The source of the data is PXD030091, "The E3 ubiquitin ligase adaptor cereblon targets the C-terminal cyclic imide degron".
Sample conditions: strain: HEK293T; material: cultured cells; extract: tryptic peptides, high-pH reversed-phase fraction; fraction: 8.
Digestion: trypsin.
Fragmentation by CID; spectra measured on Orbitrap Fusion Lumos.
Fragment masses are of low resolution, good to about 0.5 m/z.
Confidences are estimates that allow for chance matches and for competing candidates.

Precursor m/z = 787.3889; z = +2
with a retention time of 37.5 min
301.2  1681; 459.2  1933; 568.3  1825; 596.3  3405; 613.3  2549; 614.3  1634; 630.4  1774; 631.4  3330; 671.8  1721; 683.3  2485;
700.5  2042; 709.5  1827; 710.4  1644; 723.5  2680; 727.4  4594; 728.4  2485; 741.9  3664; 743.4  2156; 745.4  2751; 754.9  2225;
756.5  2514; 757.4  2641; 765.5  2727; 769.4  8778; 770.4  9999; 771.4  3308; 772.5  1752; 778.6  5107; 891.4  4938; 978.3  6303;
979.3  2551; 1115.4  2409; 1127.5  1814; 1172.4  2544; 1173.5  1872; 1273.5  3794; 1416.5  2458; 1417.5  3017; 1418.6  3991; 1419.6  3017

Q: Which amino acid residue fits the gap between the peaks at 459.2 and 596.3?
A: That is a gap of 137.1, so it matches histidine (H) (residue mass 137.1).

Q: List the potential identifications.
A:
1. [+229.1629]-ATGHSGGGC[+57.0215]ISQGR, probability 99%

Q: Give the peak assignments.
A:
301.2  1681 [b1+]; 459.2  1933 [b3+]; 568.3  1825 [a4+]; 596.3  3405 [b4+]; 613.3  2549 [none]; 614.3  1634 [none]; 630.4  1774 [none]; 631.4  3330 [none]; 671.8  1721 [b12++]; 683.3  2485 [b5+];
700.5  2042 [b13++]; 709.5  1827 [none]; 710.4  1644 [none]; 723.5  2680 [none]; 727.4  4594 [none]; 728.4  2485 [none]; 741.9  3664 [none]; 743.4  2156 [none]; 745.4  2751 [none]; 754.9  2225 [none];
756.5  2514 [none]; 757.4  2641 [none]; 765.5  2727 [none]; 769.4  8778 [none]; 770.4  9999 [none]; 771.4  3308 [none]; 772.5  1752 [none]; 778.6  5107 [parent-H2O++]; 891.4  4938 [y9+]; 978.3  6303 [y10+];
979.3  2551 [y10+ isotope]; 1115.4  2409 [y11+]; 1127.5  1814 [b10+]; 1172.4  2544 [y12+]; 1173.5  1872 [y12+ isotope]; 1273.5  3794 [y13+]; 1416.5  2458 [none]; 1417.5  3017 [none]; 1418.6  3991 [none]; 1419.6  3017 [none]

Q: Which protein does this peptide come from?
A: Ketosamine-3-kinase (FN3KRP, Q9HA64, Homo sapiens), residues 16 to 29.

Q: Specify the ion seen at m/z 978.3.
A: At m/z 978.3: y10+, corresponding to the last 10 residues (SGGGCISQGR), charge 1+.

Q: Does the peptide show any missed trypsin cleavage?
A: No missed cleavages.